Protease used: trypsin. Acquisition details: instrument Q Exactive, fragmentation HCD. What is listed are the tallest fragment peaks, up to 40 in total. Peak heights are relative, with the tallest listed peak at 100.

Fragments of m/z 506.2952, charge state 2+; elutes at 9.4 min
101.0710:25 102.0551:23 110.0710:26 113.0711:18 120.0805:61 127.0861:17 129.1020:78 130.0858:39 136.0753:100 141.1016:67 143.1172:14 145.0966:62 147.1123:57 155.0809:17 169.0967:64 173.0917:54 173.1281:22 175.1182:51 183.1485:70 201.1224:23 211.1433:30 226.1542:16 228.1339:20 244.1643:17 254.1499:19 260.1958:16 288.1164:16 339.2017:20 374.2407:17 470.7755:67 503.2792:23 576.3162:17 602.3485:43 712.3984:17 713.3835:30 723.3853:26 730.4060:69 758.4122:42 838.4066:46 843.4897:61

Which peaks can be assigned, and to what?
147.1123 [y1], 260.1958 [y2], 374.2407 [y3], 503.2792 [y4], 602.3485 [y5], 730.4060 [y6], 843.4897 [y7], 470.7755 [y8++], 169.0967 [b2], 129.1020 [y1-H2O], 130.0858 [y1-NH3], 712.3984 [y6-H2O], 713.3835 [y6-NH3], 141.1016 [a2], 339.2017 [internal PIQ], 101.0710 [imm. Q], 102.0551 [imm. E]

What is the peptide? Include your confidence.
APIQVENLK
Est. probability: 0.99
Lower-ranked matches: none

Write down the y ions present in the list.
y1, y2, y3, y4, y5, y6, y7 and y8.

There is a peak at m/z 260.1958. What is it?
m/z 260.1958 = y2; the last 2 residues (LK), charge 1+.